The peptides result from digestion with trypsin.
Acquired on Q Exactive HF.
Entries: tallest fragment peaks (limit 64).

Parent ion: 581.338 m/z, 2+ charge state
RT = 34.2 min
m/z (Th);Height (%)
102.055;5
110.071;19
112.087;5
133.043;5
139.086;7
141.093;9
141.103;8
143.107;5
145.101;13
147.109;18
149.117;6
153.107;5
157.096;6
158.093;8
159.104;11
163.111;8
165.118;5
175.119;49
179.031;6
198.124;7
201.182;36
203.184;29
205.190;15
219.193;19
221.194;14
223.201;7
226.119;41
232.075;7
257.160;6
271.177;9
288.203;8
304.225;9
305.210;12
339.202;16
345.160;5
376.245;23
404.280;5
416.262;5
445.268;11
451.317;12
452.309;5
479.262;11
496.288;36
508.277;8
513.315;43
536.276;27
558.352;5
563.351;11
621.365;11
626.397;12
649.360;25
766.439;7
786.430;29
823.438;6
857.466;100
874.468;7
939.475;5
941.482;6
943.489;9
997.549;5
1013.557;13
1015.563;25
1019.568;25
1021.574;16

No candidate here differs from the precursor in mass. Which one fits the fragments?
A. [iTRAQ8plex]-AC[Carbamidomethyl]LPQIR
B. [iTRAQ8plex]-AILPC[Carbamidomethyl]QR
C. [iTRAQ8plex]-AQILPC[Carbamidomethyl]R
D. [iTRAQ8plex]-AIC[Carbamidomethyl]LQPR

The answer is A.

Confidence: 99%
Peak identities: 175.119 [y(1)], 288.203 [y(2)], 416.262 [y(3)], 513.315 [y(4)], 257.160 [y(4)^2+], 626.397 [y(5)], 786.430 [y(6)], 376.245 [b(1)], 536.276 [b(2)], 649.360 [b(3)], 874.468 [b(5)], 158.093 [y(1)-NH3], 271.177 [y(2)-NH3], 496.288 [y(4)-NH3], 857.466 [b(5)-NH3], 508.277 [a(2)], 621.365 [a(3)], 198.124 [internal PQ-CO], 226.119 [internal PQ], 339.202 [internal LPQ], 112.087 [Imm-R-NH3], 133.043 [Imm-C(cam)], 305.210 [cleaved tag]